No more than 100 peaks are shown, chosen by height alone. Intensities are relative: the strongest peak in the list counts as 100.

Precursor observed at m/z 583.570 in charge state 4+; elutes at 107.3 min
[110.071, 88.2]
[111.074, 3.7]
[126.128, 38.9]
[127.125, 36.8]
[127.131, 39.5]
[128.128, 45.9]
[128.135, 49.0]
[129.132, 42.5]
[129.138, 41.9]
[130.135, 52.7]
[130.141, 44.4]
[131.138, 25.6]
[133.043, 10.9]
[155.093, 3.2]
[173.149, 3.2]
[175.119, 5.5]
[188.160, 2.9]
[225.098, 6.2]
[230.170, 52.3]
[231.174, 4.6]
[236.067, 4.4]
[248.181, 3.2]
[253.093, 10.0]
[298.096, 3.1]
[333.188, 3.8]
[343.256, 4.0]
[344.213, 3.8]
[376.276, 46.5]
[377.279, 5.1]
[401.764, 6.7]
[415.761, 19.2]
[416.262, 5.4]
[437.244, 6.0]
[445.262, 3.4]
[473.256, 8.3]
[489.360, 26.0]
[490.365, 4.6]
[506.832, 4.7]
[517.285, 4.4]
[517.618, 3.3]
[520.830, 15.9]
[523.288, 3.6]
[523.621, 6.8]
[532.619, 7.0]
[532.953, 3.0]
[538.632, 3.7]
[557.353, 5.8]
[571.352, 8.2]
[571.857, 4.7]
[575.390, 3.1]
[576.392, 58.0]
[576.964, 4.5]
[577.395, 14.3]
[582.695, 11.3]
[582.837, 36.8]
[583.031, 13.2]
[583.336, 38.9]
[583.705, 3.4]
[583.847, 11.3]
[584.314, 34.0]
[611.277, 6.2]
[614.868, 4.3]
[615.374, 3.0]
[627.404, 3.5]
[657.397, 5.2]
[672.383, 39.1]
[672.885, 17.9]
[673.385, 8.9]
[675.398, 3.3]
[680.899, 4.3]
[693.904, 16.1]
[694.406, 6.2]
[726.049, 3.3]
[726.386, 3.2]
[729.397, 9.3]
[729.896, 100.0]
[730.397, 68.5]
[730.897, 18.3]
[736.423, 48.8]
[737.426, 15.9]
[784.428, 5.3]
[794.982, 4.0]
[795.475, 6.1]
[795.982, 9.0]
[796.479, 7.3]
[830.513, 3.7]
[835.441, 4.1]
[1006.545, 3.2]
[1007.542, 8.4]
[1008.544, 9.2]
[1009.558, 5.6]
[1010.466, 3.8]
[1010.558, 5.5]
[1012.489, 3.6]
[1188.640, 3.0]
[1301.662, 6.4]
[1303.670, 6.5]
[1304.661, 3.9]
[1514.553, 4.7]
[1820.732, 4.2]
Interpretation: (+229.16)-NEK(+229.16)PLTSDDHC(+57.02)SLK(+229.16)
Probability: 0.99
Other candidates: nothing close
PTMs: a TMT 6/10/11-plex tag on the N-terminus, a TMT 6/10/11-plex tag on K3, carbamidomethylation on C11 and a TMT 6/10/11-plex tag on K14
Elemental formula: C91[13C]12H170N23[15N]3O32S
Monoisotopic mass: 2330.2509 Da
Precursor neutral mass: 2330.251 Da
Assignments: 110.071: H immonium; 111.074: H immonium+i; 126.128: reporter; 127.125: reporter; 127.131: reporter; 128.128: reporter; 128.135: reporter; 129.132: reporter; 129.138: reporter; 130.135: reporter; 130.141: reporter; 131.138: reporter; 133.043: C(cam) immonium; 225.098: internal DH-CO; 230.170: tag ion; 231.174: tag ion+i; 253.093: internal DH; 298.096: internal HC(+57.02); 344.213: b1; 376.276: y1; 377.279: y1+i; 415.761: b3^2; 416.262: b3^2+i; 437.244: y5^2; 445.262: a2; 473.256: b2; 489.360: y2; 490.365: y2+i; 520.830: b5^2; 532.619: b10^3; 532.953: b10^3+i; 571.352: b6^2; 571.857: b6^2+i; 576.392: y3; 577.395: y3+i; 614.868: b7^2; 615.374: b7^2+i; 672.383: b8^2; 672.885: b8^2+i; 673.385: b8^2+2i; 729.896: b9^2; 730.397: b9^2+i; 730.897: b9^2+2i; 736.423: y4; 737.426: y4+i; 830.513: b3

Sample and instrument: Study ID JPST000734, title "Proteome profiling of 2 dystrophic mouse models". Sample from Mus musculus. Conditions of this sample: strain: C57BL/6 background; material: tibialis anterior muscle; health: mixed: healthy and Duchenne muscular dystrophy models; time: 80 weeks of age; multiplexed genotypes: wild type, mdx, mdx52 (3 mice each). The proteins underwent trypsin digestion. Spectra were recorded on Q Exactive using HCD fragmentation.